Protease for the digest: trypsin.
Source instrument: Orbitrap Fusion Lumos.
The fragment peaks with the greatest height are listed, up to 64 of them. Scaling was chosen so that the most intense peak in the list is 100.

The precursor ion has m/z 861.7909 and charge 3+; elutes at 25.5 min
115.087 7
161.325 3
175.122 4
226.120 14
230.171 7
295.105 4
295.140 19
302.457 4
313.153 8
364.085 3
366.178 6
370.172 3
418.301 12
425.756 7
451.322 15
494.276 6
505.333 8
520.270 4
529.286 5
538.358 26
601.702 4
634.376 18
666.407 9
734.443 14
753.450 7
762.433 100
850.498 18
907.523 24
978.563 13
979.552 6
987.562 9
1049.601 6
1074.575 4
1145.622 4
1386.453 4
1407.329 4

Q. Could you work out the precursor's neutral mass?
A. It is 2582.351 Da, since (m/z − 1.00728) × 3 gives that value.

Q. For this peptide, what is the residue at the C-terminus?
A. Lysine (K)

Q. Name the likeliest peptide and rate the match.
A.
1. [+304.2071]-LSEQPQSAASGSSAAGPSQSK[+304.2071], very high

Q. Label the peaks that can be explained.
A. b4 = 762.433 | y2 = 538.358 | y6 = 907.523 | PQS-18 internal = 295.140 | y5 = 850.498 | b3 = 634.376 | y1 = 451.322 | QP internal = 226.120 | a4 = 734.443 | y7 = 978.563 | b1 = 418.301 | y3 = 666.407 | b6 = 987.562 | PQS internal = 313.153 | b2 = 505.333 | y4 = 753.450 | y5^2 = 425.756 | y8 = 1049.601 | b8 = 1145.622 | b7 = 1074.575 | GPSQ internal = 370.172

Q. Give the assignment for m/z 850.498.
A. That's y5 at m/z 850.498, in other words the last 5 residues (PSQSK), charge 1+.

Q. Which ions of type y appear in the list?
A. y1, y2, y3, y4, y5, y6, y7 and y8.